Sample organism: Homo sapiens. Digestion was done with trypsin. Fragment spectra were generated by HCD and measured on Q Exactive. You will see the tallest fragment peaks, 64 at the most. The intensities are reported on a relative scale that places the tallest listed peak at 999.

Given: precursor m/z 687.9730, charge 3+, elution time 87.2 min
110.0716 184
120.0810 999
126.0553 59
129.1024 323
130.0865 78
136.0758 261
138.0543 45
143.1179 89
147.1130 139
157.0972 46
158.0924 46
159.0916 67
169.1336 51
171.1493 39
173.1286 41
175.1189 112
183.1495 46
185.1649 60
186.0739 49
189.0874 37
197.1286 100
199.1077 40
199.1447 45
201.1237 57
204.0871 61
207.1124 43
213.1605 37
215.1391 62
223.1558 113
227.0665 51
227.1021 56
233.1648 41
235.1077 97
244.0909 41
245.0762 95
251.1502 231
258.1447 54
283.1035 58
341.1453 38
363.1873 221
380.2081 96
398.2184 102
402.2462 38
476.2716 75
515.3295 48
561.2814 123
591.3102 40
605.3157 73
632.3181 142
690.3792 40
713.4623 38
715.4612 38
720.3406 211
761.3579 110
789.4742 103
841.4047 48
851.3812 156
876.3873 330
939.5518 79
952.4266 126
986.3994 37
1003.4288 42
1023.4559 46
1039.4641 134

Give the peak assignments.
{"y1": 147.1130, "y3": 363.1873, "y4": 476.2716, "y5": 605.3157, "y6": 720.3406, "y7": 851.3812, "y8": 952.4266, "y9": 1039.4641, "b2": 251.1502, "b3": 398.2184, "b4": 561.2814, "b5": 632.3181, "b6": 761.3579, "b7": 876.3873, "b8": 1023.4559, "y1-H2O": 129.1024, "y1-NH3": 130.0865, "y2-H2O": 258.1447, "b3-H2O": 380.2081, "a2": 223.1558, "internal IS-CO": 173.1286, "internal ST": 189.0874, "internal IS": 201.1237, "internal YA-CO": 207.1124, "internal ED-H2O": 227.0665, "internal YA": 235.1077, "internal ED": 245.0762, "H immonium": 110.0716, "F immonium": 120.0810, "Y immonium": 136.0758}

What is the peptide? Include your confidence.
HLFYAEDFSTMDEISEK
Probability: 99%